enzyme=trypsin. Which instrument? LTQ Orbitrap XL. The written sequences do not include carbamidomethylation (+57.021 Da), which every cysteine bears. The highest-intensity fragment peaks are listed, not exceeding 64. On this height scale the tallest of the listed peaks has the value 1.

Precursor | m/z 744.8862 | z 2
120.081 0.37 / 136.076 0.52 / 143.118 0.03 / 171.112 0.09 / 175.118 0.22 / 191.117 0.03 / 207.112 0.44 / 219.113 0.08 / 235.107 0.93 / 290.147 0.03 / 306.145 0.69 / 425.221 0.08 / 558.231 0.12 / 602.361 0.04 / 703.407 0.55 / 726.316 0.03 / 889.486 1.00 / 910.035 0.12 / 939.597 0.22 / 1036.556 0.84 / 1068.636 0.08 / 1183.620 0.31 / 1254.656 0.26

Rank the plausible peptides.
YAAFFWTQSLVR [0.99]

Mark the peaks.
120.08: imm. F; 136.08: imm. Y; 175.12: y1+; 191.12: int(AF-CO); 207.11: a2+; 219.11: int(AF); 235.11: b2+; 290.15: int(AAF); 306.15: b3+; 602.36: y5+; 703.41: y6+; 889.49: y7+; 1036.56: y8+; 1183.62: y9+; 1254.66: y10+

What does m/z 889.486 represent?
m/z 889.486 is assigned as y7+, that is, the last 7 residues (WTQSLVR), charge 1+.

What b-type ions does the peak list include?
b2 and b3.

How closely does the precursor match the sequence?
A theoretical m/z of 744.8853 puts the error at +1.1 ppm.

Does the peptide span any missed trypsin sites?
Count: 0.